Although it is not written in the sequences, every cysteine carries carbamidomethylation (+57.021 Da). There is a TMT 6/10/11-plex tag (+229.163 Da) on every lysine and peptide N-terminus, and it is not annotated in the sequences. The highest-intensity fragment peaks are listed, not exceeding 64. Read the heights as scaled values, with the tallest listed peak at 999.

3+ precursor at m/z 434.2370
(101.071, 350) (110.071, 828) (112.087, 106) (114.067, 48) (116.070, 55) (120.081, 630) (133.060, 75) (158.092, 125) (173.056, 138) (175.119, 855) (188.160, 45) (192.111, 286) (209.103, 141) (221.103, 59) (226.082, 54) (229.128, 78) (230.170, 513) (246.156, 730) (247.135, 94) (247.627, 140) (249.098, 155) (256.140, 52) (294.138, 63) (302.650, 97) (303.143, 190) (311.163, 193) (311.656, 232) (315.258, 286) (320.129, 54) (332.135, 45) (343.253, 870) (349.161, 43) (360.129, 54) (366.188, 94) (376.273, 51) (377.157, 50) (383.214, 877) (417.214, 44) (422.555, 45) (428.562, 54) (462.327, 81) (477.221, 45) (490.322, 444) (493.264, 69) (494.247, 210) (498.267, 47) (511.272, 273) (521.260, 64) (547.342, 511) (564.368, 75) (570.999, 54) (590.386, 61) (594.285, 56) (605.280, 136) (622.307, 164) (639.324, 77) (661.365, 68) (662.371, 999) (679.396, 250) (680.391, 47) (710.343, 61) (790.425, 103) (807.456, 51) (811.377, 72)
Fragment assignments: y1 = 175.119; y2 = 246.156; y3 = 383.214; y3++ = 192.111; y4 = 511.272; y4++ = 256.140; y5 = 639.324; y7 = 811.377; b1 = 343.253; b2 = 490.322; b3 = 547.342; b4 = 662.371; b5 = 790.425; y1-NH3 = 158.092; y2-NH3 = 229.128; y3-NH3 = 366.188; y4-H2O = 493.264; y4-NH3 = 494.247; y4-NH3++ = 247.627; y5-NH3 = 622.307; y5-NH3++ = 311.656; a1 = 315.258; a2 = 462.327; parent-NH3+++ = 428.562; internal GN(+0.98) = 173.056; internal HA = 209.103; imm Q = 101.071; imm H = 110.071; imm R-NH3 = 112.087; imm F = 120.081; tag ion = 230.170
Proposed sequence: LFGN(+0.98)QQHAR
Match probability: 99%
Modified residues: deamidation on N4
Chemical formula: C54[13C]4H90N17[15N]O16
Theoretical neutral mass: 1299.6887 Da
Mass error: +0.4 ppm
Explained intensity: 80%
Cleavages seen: 8 of 8
Observed mass: 1299.689 Da
Order not shown by the fragments: none

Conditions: Sample from Gallus gallus. Sample details: strain: specific-pathogen-free chicken; material: bursa of Fabricius; fraction: 5. Protein digestion was performed with trypsin. Mass spectrometer: Q Exactive Plus. Fragmentation method: HCD.